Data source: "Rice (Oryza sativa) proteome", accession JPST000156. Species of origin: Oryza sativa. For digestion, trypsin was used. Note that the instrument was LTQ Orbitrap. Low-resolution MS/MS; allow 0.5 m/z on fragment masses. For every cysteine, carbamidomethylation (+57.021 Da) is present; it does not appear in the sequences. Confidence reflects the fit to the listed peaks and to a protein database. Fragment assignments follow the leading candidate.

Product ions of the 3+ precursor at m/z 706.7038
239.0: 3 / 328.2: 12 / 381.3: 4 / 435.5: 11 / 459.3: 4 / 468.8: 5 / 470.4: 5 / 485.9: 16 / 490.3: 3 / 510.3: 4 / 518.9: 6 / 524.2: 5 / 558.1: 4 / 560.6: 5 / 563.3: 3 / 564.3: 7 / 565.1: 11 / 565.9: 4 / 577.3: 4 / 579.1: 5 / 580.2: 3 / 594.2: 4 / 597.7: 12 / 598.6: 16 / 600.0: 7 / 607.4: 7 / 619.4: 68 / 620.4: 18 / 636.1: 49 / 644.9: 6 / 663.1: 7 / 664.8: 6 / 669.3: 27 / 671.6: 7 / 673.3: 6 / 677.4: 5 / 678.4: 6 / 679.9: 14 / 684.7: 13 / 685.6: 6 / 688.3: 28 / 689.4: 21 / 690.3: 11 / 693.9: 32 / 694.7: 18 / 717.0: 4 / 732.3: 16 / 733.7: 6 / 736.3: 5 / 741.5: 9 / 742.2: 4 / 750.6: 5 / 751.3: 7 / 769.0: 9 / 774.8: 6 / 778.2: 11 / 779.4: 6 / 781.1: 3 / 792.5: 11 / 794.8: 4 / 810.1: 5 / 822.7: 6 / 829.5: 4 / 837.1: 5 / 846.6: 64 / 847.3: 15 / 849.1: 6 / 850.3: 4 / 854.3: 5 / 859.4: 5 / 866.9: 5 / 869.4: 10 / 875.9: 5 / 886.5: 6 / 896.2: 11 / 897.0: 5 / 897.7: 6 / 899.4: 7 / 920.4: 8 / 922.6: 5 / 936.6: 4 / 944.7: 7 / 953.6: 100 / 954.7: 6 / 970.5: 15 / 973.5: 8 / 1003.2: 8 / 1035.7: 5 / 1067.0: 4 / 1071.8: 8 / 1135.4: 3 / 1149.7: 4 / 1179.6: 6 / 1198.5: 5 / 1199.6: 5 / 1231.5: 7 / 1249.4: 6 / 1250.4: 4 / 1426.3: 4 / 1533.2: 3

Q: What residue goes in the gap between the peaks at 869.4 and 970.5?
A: Between the peaks lies a gap of 101.1, matching threonine (T), for which the residue mass is 101.0.

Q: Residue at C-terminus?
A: That is arginine (R).

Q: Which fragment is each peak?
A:
328.2  b3
435.5  y7(2+)
485.9  y8(2+)
564.3  b5
597.7  y15(3+)
619.4  y5
620.4  y5+i
636.1  y16(3+)
669.3  y17(3+)
693.9  b12(2+)
732.3  y6
741.5  b13-H2O(2+)
750.6  b13(2+)
769.0  y13-H2O(2+)
778.2  y13(2+)
792.5  b7
846.6  y14(2+)
869.4  y7
896.2  y15(2+)
920.4  b8
953.6  y16(2+)
970.5  y8
1003.2  y17(2+)
1035.7  b9
1198.5  y10

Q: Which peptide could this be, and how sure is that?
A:
1) LVDVHEVQDITHLPFAER (99%)

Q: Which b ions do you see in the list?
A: b3, b5, b7, b8, b9, b12 and b13.

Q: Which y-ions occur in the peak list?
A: y5, y6, y7, y8, y10, y13, y14, y15, y16 and y17.

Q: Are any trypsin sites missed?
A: Zero missed sites.